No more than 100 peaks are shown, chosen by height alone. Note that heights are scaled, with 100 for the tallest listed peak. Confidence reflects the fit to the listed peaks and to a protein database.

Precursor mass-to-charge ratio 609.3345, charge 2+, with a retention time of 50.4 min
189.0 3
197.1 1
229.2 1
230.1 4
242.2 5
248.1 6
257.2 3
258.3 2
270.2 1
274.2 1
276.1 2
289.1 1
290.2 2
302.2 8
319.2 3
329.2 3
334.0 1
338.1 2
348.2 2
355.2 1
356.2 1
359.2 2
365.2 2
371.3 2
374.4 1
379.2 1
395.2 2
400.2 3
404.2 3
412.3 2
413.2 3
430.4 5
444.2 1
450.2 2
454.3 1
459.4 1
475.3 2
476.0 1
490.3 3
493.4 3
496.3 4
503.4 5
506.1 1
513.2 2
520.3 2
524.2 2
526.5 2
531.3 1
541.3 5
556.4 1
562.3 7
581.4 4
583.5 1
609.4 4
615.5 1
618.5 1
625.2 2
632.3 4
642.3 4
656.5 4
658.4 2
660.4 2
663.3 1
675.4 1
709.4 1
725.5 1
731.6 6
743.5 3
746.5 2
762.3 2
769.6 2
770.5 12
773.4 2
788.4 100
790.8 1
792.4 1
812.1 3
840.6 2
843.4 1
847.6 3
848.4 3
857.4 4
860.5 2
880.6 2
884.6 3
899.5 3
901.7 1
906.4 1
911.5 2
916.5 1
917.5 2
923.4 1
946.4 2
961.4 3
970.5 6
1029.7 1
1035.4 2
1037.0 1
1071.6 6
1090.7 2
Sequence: MGLKPESNITK (99%)
Mods: none | Molecular formula: C52H92N14O17S | Theoretical neutral mass: 1216.6486 Da | Precursor neutral mass: 1216.654 Da | Order taken from the database: M1-G2, P5-E6
Peak labels:
189.0: b2
230.1: y2-H2O
248.1: y2
302.2: b3
413.2: b4-NH3
562.3: y5
743.5: b7
770.5: y7-H2O
788.4: y7
857.4: b8
899.5: y8-NH3
970.5: b9
1071.6: b10

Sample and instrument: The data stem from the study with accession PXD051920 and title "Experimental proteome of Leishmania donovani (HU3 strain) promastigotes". Species: Leishmania donovani. Protease: trypsin. MS/MS acquired on LTQ Orbitrap Velos. MS2 resolution: low (0.5 m/z tolerance).